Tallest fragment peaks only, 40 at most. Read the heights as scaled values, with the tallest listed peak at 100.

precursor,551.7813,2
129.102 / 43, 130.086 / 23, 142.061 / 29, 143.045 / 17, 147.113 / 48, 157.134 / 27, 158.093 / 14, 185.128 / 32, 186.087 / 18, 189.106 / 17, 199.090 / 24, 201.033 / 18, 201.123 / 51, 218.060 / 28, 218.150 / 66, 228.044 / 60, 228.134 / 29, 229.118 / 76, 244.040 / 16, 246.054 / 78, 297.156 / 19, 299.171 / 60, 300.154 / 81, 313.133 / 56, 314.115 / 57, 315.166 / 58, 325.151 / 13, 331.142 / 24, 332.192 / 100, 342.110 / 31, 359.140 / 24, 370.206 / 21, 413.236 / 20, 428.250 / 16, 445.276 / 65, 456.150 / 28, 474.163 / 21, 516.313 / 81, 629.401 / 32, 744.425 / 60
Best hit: [+27.9949]-NCIDIALNAK
Est. probability: 90%
Modifications: formylation on the N-terminus; Precursor error: -0.7 ppm; Bond coverage: 9 of 9; Protein's organism: Methanocaldococcus jannaschii; Precursor neutral mass: 1101.548 Da
Fragment matches: 147.113 y(1), 218.150 y(2), 332.192 y(3), 445.276 y(4), 516.313 y(5), 629.401 y(6), 744.425 y(7), 143.045 b(1), 246.054 b(2), 359.140 b(3), 474.163 b(4), 129.102 y(1)-18, 130.086 y(1)-17, 201.123 y(2)-17, 315.166 y(3)-17, 428.250 y(4)-17, 228.044 b(2)-18, 342.110 b(3)-17, 456.150 b(4)-18, 218.060 a(2), 331.142 a(3), 157.134 int. IA-28, 158.093 int. NA-28, 185.128 int. IA, 186.087 int. NA, 228.134 int. LN, 229.118 int. ID, 299.171 int. ALN, 300.154 int. DIA, 370.206 int. ALNA, 413.236 int. IDIA

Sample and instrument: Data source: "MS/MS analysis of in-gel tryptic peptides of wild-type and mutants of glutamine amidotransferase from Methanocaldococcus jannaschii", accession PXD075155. Sample origin: Methanocaldococcus jannaschii. Protease for the digest: trypsin. Instrument | Q Exactive HF.